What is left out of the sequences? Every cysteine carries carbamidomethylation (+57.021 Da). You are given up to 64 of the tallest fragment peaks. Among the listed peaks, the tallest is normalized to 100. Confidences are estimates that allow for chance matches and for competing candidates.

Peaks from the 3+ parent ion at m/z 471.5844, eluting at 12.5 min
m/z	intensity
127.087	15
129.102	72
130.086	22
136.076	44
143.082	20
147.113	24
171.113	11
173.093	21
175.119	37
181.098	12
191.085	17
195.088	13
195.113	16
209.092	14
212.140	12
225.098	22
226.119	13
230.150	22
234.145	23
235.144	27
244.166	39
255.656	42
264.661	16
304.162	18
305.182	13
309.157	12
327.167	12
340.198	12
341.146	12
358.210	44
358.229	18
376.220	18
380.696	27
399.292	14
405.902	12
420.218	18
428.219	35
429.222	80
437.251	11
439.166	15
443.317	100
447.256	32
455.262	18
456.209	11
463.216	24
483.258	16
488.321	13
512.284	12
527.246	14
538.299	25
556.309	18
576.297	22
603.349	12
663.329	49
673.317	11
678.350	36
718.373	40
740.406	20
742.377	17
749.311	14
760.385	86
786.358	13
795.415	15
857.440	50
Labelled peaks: 129.102 [y1-18], 130.086 [y1-17], 143.082 [int. AA], 147.113 [y1], 195.113 [int. PP], 212.140 [b2-18], 226.119 [int. QP], 230.150 [b2], 234.145 [y2], 305.182 [y3], 309.157 [int. QPT-18], 327.167 [int. QPT], 340.198 [b3-18], 358.210 [b3], 376.220 [y4], 380.696 [y8(2+)], 420.218 [y9-18(2+)], 429.222 [y9(2+)], 437.251 [b4-18], 447.256 [y5], 455.262 [b4], 456.209 [int. PSEAA], 527.246 [int. PSEAAA], 538.299 [b5-18], 556.309 [b5], 576.297 [y6], 663.329 [y7], 742.377 [y8-18], 760.385 [y8], 857.440 [y9]
Suggested sequence: TKQPTPPSEAAASK, 99%
Modified residues: none | Mass error: +0.5 ppm | Bond coverage: 12 of 13 | Protein match: Kinectin (KTN1, Q86UP2) | Species: Homo sapiens | Observed mass: 1411.731 Da | Stretches of unproven order: T1-K2

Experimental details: Species: Homo sapiens. Experimental condition: clinical group: histologically normal; time: adult; material: CD4+ T cells; extract: basic reversed-phase peptide fractionation; method: basic reversed-phase fractionation, LTQ Orbitrap Elite; fraction: 05. Fragmentation type: HCD.